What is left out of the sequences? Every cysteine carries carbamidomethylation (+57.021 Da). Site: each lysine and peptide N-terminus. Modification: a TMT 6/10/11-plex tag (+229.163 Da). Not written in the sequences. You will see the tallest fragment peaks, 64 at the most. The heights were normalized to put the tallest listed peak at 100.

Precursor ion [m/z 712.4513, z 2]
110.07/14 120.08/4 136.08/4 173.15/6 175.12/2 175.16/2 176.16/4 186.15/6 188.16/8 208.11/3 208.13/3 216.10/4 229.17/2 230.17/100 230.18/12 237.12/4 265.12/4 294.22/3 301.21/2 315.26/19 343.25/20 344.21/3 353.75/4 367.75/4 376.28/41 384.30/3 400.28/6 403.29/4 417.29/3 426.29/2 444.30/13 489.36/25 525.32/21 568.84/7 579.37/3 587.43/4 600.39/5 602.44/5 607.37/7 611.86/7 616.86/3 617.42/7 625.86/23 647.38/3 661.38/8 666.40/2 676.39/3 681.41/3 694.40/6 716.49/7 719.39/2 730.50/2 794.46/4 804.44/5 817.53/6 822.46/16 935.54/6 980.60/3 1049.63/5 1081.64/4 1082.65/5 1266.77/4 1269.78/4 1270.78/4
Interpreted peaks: 376.28 -> y(1) +K | 489.36 -> y(2) +I | 602.44 -> y(3) +I | 730.50 -> y(4) +Q | 817.53 -> y(5) +S | 980.60 -> y(6) +Y | 1081.64 -> y(7) +T | 343.25 -> b(1) +I | 444.30 -> b(2) +T | 607.37 -> b(3) +Y | 694.40 -> b(4) +S | 822.46 -> b(5) +Q | 935.54 -> b(6) +I | 426.29 -> b(2)-H2O | 676.39 -> b(4)-H2O | 804.44 -> b(5)-H2O | 315.26 -> a(1) | 579.37 -> a(3) | 666.40 -> a(4) | 794.46 -> a(5) | 136.08 -> imm. Y | 230.17 -> intact tag | 1082.65 -> y(7) 13C
Interpretation: ITYSQIIK
ID confidence: almost certain
Chemical formula: C61[13C]8H116N12[15N]2O17
Theoretical neutral mass: 1422.8852 Da
Precursor mass error: +2.0 ppm
Intensity explained: 57%
Backbone bonds with an ion: 7 of 7
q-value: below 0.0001
Source protein: Rab proteins geranylgeranyltransferase component A 1 (CHM, P24386)
Residues: 215-222
Residues whose order the peaks leave open: none

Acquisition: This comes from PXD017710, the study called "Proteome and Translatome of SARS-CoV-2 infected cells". This one is from Homo sapiens. Recorded for this sample: run type: fraction series; material: cells; fraction: 7. Enzyme: trypsin. Mass spectrometer Q Exactive HF, fragmentation HCD.